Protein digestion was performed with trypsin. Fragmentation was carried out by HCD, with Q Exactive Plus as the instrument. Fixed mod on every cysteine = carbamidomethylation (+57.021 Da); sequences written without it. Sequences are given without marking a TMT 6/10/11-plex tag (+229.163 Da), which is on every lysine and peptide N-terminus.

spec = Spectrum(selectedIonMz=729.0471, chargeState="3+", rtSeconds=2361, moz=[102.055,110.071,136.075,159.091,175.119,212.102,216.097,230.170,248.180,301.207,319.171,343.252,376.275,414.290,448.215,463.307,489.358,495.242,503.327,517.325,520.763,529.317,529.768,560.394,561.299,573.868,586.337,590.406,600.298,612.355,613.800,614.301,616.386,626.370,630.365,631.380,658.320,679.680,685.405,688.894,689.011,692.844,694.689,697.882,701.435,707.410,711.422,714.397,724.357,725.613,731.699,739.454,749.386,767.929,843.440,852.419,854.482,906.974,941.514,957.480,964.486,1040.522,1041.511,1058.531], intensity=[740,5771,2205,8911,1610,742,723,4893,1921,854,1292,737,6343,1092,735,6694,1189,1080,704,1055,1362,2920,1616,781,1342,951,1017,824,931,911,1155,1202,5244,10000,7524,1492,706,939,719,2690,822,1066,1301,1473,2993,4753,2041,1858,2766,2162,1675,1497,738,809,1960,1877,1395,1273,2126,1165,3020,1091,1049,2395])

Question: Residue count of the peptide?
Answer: It contains 15 residues.

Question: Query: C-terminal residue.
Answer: K, that is, lysine.

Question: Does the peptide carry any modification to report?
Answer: Yes, the peptide carries deamidation on N11.

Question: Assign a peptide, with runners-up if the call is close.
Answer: AIDGQENTWSN(+0.98)IYSK [firm, 99%]

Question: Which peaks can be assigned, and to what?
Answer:
- 102.055: immonium E
- 136.075: immonium Y
- 159.091: immonium W
- 230.170: intact tag
- 301.207: b_1
- 376.275: y_1
- 414.290: b_2
- 463.307: y_2
- 529.317: b_3
- 586.337: b_4
- 626.370: y_3
- 714.397: b_5
- 739.454: y_4
- 843.440: b_6
- 854.482: y_5
- 941.514: y_6
- 957.480: b_7
- 1040.522: b_8-H2O
- 1041.511: b_8-NH3
- 1058.531: b_8

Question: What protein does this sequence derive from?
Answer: C4-dicarboxylate ABC transporter (DQK91_02275, A0A6P1ZQB6), residues 204 to 218.

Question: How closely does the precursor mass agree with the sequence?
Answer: Calc. m/z 729.0441, error +4.1 ppm.

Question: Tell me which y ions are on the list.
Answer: y1, y2, y3, y4, y5 and y6.

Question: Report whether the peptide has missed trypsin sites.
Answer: No missed cleavages.